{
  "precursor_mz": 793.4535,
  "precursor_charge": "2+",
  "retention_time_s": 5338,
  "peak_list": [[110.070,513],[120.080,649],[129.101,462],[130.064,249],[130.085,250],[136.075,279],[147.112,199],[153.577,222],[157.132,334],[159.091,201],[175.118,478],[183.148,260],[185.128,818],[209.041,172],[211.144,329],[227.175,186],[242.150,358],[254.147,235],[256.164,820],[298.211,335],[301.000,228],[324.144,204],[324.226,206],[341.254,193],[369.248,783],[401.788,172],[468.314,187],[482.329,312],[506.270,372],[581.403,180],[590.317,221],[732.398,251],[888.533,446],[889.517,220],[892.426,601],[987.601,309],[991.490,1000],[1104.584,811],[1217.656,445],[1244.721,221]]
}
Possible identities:
1. LAALLIVC[Carbamidomethyl]AAGLTSGR 0.99
Calculated monoisotopic mass: 1584.9021 Da
Mass error: -6.1 ppm
Explained intensity: 54%
Bond coverage: 9 of 15
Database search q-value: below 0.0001
From protein: Cobalamin biosynthesis protein CobD (cobD, A0A0K2GBL2)
Position in protein: 212-227
Neutral mass: 1584.892 Da
Residues whose order the peaks leave open: L1-A2, G11-G15
Peak labels: y1 (175.118), y6 (590.317), y8 (732.398), y9 (892.426), y10 (991.490), y11 (1104.584), y12 (1217.656), b2 (185.128), b3 (256.164), b4 (369.248), b5 (482.329), a2 (157.132), a4 (341.254), internal LL (227.175), internal AGL (242.150), internal ALL (298.211)

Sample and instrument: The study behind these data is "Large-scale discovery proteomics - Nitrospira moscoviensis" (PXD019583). The material is from Nitrospira moscoviensis. Recorded for this sample: run type: fraction series; strain: M-1; genome: NZ_CP011801.1; material: cells; medium: NOB mineral salts medium with nitrite; setting: membrane bioreactor, steady state; extract: soluble protein fraction, high pH reversed-phase fractionated; fraction: high pH fraction 8. Protein digestion was performed with trypsin. Measured on Q Exactive.